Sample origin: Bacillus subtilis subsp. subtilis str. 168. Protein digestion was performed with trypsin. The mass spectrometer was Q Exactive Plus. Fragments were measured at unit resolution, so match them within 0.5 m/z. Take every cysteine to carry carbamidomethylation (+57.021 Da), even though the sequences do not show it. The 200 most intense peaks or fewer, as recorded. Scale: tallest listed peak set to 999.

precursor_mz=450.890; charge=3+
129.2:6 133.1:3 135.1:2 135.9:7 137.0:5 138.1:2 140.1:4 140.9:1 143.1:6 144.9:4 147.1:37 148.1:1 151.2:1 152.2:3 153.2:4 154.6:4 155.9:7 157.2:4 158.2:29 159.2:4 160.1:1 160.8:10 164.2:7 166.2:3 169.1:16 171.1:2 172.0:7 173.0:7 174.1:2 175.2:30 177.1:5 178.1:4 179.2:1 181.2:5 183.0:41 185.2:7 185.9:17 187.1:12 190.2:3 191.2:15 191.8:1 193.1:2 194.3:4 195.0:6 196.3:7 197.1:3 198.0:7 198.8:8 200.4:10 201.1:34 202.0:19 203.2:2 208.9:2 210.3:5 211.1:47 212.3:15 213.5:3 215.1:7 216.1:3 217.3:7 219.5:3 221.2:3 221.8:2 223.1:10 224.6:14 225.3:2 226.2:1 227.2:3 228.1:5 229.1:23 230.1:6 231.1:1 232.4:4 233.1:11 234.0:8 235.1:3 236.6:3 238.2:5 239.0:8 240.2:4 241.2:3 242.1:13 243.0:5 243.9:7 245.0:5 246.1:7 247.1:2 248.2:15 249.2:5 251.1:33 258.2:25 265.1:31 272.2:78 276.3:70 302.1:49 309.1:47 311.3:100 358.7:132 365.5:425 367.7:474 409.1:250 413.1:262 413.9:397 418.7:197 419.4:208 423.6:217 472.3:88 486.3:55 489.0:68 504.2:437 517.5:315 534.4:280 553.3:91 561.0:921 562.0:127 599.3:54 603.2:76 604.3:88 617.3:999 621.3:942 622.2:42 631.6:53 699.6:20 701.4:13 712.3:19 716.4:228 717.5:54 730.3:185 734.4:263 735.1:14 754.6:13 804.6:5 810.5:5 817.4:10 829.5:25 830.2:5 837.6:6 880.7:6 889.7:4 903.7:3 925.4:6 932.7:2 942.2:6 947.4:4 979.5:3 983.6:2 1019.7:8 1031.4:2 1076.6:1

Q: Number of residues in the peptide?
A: A total of 13 residues.

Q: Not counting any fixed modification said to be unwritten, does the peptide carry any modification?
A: Yes. Present: oxidation on M1.

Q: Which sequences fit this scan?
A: M[Oxidation]DGAIILSDSGQK [very strong]

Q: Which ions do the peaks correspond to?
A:
ion	m/z
y1	147.1
y2-17	258.2
b6^2+	309.1
y6^2+	311.3
y7-18^2+	358.7
b7^2+	365.5
y7^2+	367.7
b8^2+	409.1
y4	419.4
b5-18	486.3
b5	504.2
y5	534.4
b6-18	599.3
y6-17	604.3
b6	617.3
y6	621.3
y6 13C	622.2
y7-18	716.4
y7-18 13C	717.5
b7	730.3
y7	734.4
y8-18	829.5

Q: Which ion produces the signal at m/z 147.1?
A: Peak at m/z 147.1, assigned y1: the last residue (K), charge 1+.

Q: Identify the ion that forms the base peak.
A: It is b6 at m/z 617.3: the first 6 residues (MDGAII), charge 1+.

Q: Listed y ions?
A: y1, y4, y5, y6 and y7.